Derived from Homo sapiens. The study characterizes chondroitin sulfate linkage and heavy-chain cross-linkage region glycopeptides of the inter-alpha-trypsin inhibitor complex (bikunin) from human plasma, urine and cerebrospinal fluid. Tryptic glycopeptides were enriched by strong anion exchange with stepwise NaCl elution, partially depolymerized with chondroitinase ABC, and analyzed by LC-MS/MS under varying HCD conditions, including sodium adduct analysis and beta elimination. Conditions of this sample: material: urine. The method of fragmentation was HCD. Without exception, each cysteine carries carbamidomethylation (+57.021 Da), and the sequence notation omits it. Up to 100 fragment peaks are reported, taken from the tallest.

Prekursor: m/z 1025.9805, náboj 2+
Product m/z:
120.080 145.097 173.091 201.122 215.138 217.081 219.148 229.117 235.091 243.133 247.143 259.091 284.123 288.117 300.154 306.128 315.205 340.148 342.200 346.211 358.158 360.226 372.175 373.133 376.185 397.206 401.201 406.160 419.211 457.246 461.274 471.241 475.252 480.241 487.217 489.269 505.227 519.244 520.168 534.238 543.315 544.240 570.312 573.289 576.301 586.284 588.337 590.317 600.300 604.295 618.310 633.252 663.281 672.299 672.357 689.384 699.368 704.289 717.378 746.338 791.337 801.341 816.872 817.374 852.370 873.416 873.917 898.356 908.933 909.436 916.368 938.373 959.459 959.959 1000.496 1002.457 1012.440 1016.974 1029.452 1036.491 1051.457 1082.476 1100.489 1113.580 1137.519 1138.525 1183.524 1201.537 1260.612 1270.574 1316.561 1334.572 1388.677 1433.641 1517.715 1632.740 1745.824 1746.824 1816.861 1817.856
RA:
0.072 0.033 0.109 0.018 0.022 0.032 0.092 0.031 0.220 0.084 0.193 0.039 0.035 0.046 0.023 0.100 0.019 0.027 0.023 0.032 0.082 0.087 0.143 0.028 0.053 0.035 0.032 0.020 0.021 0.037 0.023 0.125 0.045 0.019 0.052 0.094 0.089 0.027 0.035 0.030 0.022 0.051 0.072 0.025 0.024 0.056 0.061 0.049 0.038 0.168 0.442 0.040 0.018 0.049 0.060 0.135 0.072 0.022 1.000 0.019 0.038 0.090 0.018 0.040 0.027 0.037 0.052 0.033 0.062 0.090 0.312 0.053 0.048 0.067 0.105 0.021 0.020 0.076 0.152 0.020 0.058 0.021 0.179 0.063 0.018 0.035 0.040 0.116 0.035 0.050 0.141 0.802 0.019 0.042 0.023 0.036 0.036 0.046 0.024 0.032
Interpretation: FVIEEVPGELM[Oxidation]QEDLATD (confidence 0.99)
Elemental formula: C89H139N19O34S | Mass error: +0.6 ppm | Share of listed intensity explained: 69% | Bond coverage: 13 of 17 | Order not fixed by the main ion series: F1-V2, P7-E9, T17-D18
Ions assigned:
* 120.08 = F immonium
* 145.10 = internal AT-CO
* 173.09 = internal AT
* 201.12 = internal EV-CO
* 215.14 = internal IE-CO
* 217.08 = y2-H2O
* 219.15 = a2
* 229.12 = internal EV
* 235.09 = y2
* 243.13 = internal IE
* 247.14 = b2
* 259.09 = internal EE
* 284.12 = internal PGE
* 288.12 = y3-H2O
* 300.15 = internal GEL
* 306.13 = y3
* 340.15 = internal EEV-H2O
* 342.20 = internal VIE
* 358.16 = internal EEV
* 360.23 = b3
* 372.18 = internal IEE
* 373.13 = internal QED
* 397.21 = internal PGEL
* 401.20 = y4-H2O
* 419.21 = y4
* 461.27 = a4
* 471.24 = internal VIEE
* 489.27 = b4
* 520.17 = internal M[Oxidation]QED
* 534.24 = y5
* 544.24 = internal PGELM[Oxidation]
* 590.32 = a5
* 600.30 = b5-H2O
* 618.31 = b5
* 663.28 = y6
* 672.30 = internal PGELM[Oxidation]Q
* 689.38 = a6
* 699.37 = b6-H2O
* 717.38 = b6
* 791.34 = y7
* 938.37 = y8
* 1000.50 = b9
* 1016.97 = p-H2O++
* 1051.46 = y9
* 1113.58 = b10
* 1260.61 = b11
* 1270.57 = y12-CH4SO
* 1316.56 = y12-H2O
* 1334.57 = y12
* 1388.68 = b12
* 1433.64 = y13
* 1517.72 = b13
* 1632.74 = b14
* 1745.82 = b15
* 1746.82 = b15 13C
* 1816.86 = b16
* 1817.86 = b16 13C